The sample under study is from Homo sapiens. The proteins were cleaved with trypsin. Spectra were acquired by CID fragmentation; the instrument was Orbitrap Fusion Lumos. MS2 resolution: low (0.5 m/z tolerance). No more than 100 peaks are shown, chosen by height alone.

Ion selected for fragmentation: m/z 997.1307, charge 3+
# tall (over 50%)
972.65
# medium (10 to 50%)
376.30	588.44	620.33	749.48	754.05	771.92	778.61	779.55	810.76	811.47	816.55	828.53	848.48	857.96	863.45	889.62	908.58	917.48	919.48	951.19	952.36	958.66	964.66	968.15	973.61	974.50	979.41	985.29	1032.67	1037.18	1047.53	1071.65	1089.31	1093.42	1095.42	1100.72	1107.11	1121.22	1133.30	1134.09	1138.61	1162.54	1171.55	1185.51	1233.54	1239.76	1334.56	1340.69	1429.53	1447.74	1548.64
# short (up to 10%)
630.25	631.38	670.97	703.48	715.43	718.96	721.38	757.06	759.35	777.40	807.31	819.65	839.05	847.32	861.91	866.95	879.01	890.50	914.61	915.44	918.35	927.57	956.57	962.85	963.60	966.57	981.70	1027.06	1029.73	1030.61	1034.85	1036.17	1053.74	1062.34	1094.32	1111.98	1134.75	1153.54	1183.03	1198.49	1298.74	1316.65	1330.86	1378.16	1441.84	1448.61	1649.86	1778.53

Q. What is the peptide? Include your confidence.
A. EFGDQAEAAQDATLTTTTFQNEDEK(tmt)
Reliability: firm
Could also be: none

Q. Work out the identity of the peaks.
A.
y5	863.45
b14	1447.74
y11^2	771.92
y7	1138.61
b18-H2O^2	917.48
y12^2	828.53
y8	1239.76
y3	620.33
b10	1047.53
b16-H2O^2	816.55
b8	848.48
b9	919.48
b13	1334.56
b15	1548.64
y4	749.48
y1	376.30
b21^2	1121.22
y18^2	1107.11
b11	1162.54
b22^2	1185.51
b12	1233.54
y17^2	1071.65
y19^2	1171.55
y9	1340.69
y13^2	879.01
b17-H2O^2	866.95
b6-NH3	631.38
b14 13C	1448.61
b13-H2O	1316.65
b7-H2O	759.35
b14-H2O^2	715.43
y16^2	1036.17
b7	777.40
b6-H2O	630.25
y9^2	670.97
y10	1441.84
y10^2	721.38
y14^2	914.61
b16	1649.86
y12-H2O^2	819.65
b21-H2O^2	1111.98
b24-H2O^2	1298.74